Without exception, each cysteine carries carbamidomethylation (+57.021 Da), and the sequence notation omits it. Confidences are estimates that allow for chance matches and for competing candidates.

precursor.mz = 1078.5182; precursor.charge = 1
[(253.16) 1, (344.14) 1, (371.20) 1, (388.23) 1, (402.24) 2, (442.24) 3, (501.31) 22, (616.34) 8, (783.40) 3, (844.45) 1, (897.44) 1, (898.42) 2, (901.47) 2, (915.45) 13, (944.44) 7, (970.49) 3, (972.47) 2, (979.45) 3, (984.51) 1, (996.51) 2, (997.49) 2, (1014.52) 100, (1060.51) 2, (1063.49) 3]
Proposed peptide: SM(ox)LDDLRNV 0.99
PTMs: oxidation on M2 | Monoisotopic mass: 1077.5125 Da | Mass error: -1.4 ppm | Bonds covered: 4 of 8 | Protein match: Integrin beta-2 (ITGB2, P05107) | Observed mass: 1077.511 Da
Ion assignments:
388.23: y3
501.31: y4
616.34: y5
844.45: y7
783.40: b7-CH4SO
897.44: b8-CH4SO
1014.52: p-CH4SO
1060.51: p-H2O

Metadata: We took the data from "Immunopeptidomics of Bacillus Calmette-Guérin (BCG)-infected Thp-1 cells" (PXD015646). Recorded for this sample: organism: Homo sapiens infected with Mycobacterium bovis BCG; strain: THP-1; material: macrophage-like cells (PMA-differentiated); treatment: infection with BCG-GFP; extract: HLA class I-bound peptides (W6/32 immunoprecipitation); fraction: pooled even HPLC fractions. Digestion protocol: none (no protease). Instrument: Orbitrap Fusion Lumos.